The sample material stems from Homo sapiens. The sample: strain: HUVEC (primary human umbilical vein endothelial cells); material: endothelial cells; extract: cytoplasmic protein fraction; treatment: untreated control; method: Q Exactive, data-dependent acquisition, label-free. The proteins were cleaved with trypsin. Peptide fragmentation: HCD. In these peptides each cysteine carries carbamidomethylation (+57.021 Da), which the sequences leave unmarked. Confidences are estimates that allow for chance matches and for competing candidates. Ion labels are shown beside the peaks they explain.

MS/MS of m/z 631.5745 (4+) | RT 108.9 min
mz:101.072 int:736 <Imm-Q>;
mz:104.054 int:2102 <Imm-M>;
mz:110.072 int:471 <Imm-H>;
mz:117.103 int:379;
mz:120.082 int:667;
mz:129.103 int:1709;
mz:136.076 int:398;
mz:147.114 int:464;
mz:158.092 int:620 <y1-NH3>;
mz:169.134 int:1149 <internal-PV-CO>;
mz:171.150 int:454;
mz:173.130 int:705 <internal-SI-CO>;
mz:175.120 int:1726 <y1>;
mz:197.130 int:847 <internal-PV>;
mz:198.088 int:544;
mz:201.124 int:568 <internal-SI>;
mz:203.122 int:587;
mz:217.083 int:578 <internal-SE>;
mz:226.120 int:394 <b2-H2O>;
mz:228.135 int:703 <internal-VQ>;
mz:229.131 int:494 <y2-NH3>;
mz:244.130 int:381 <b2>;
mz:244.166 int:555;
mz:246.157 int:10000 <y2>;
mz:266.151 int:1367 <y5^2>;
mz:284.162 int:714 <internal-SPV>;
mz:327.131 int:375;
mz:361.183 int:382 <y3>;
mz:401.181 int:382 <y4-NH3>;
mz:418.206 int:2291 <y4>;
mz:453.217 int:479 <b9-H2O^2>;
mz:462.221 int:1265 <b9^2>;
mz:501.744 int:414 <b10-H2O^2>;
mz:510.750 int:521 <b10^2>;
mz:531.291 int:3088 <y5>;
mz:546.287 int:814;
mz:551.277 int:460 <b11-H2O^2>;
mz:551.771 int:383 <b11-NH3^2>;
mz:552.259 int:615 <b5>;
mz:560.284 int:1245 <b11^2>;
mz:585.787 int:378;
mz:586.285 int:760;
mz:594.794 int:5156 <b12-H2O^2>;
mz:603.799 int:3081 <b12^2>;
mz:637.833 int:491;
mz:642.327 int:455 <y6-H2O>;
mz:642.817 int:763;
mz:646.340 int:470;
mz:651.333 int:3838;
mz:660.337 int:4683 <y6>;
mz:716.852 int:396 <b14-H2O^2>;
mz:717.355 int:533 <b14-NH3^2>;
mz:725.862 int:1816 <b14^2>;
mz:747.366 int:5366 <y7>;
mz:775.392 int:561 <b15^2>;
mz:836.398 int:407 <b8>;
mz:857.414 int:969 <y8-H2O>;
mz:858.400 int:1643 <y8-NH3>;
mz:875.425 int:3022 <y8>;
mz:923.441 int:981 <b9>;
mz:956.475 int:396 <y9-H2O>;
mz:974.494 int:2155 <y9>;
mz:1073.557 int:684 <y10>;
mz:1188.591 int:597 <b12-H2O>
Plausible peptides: {"KN(+0.98)GNHVANSPVSIMVVQSEIGDAR": "90%", "KNGN(+0.98)HVANSPVSIMVVQSEIGDAR": "5%"}
Molecular formula: C105H175N33O37S
Calculated monoisotopic mass: 2522.2547 Da
Mass error: +5.6 ppm
From protein: Filamin-B (FLNB, O75369)
Taxon: Homo sapiens
Measured neutral mass: 2522.269 Da
Stretches of unproven order: K1-N2, G3-H5, V6-N8, I13-M14